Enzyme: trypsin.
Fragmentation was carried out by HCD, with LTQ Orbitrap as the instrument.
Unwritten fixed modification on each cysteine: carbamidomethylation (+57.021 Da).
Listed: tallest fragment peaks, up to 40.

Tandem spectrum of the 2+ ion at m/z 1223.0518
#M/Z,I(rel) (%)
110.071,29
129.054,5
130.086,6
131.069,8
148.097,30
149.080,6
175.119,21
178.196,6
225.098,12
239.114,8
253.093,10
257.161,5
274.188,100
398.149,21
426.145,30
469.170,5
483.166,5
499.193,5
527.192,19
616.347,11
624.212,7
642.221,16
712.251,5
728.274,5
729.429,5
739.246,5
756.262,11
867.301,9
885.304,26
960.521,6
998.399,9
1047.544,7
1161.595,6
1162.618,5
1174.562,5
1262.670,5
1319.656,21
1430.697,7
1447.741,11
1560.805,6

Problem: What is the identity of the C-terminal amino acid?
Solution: Arginine (R).

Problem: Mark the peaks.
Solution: 175.12 y1, 274.19 y2, 616.35 y6, 729.43 y7, 960.52 y10, 1047.54 y11, 1161.60 y12, 1319.66 y14, 1447.74 y15, 1560.81 y16, 426.15 b3, 527.19 b4, 642.22 b5, 756.26 b6, 885.30 b7, 998.40 b8, 257.16 y2-NH3, 1430.70 y15-NH3, 624.21 b5-H2O, 739.25 b6-NH3, 867.30 b7-H2O, 398.15 a3, 728.27 a6, 225.10 internal-DH-CO, 239.11 internal-HT, 253.09 internal-DH, 469.17 internal-DHTD, 110.07 imm(H)

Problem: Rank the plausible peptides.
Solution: [+42.0106]-MDHTDNELQGTNSSGSLGGLDVR (99%)

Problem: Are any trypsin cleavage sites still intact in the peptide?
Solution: No.